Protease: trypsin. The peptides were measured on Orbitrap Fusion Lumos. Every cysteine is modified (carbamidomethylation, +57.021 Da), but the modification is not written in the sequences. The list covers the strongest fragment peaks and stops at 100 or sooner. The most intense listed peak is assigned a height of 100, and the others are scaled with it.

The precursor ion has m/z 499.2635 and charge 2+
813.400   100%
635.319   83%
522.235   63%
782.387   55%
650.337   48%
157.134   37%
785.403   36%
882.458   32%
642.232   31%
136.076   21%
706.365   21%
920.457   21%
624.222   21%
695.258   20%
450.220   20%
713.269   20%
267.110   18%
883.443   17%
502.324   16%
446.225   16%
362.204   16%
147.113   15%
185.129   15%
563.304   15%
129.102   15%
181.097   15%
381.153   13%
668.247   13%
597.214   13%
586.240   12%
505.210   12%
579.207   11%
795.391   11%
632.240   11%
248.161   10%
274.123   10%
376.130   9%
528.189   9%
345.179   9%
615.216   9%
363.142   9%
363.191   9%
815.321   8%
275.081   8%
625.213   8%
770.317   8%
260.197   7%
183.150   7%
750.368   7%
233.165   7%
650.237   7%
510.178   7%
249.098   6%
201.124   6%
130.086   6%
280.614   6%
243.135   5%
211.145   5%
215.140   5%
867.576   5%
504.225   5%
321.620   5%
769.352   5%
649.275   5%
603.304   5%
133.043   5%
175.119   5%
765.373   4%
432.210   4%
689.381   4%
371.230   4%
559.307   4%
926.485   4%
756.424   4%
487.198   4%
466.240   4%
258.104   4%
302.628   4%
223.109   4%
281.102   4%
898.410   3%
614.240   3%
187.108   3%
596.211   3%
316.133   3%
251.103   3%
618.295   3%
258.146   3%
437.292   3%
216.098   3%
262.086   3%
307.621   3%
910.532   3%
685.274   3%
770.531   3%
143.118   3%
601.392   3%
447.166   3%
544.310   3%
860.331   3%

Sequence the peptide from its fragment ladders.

Precursor m/z = 499.2635, charge = 2+, neutral mass = 996.512 Da.

From the C-terminus, the y series, with water plus one proton (19.018) as its origin:
y1 147.113: +128.095 = K
y3 363.191: +216.078 = perhaps D + T, or E + S (order unknown)
y4 450.220: +87.029 = S
y5 563.304: +113.084 = L/I
y6 650.337: +87.033 = S
y7 813.400: +163.063 = Y
y8 926.485: +113.085 = L/I
Mass difference, last y ion to MH+: 71.03 = A

From these steps alone: ALYSLS(216.078 Da)K. Leu and Ile weigh the same, so both are written L.

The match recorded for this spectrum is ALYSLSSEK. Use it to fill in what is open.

216.078 = SE (calculated 216.075)
Peptide mass: 996.513 Da (calculated).

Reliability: 99%
Matched peaks: 129.102 (y1-H2O); 130.086 (y1-NH3); 136.076 (imm(Y)); 147.113 (y1); 157.134 (a2); 185.129 (b2); 258.146 (y2-H2O); 345.179 (y3-H2O); 363.191 (y3); 432.210 (y4-H2O); 450.220 (y4); 563.304 (y5); 650.337 (y6); 795.391 (y7-H2O); 813.400 (y7); 926.485 (y8)
Probable second peptide in the scan: EHNM(ox)NAFLCNTK [z=3] - 248.161 (y2); 267.110 (b2); 362.204 (y3); 381.153 (b3); 522.235 (y4); 528.189 (b4); 635.319 (y5); 642.232 (b5); 713.269 (b6); 782.387 (y6); 860.331 (b7)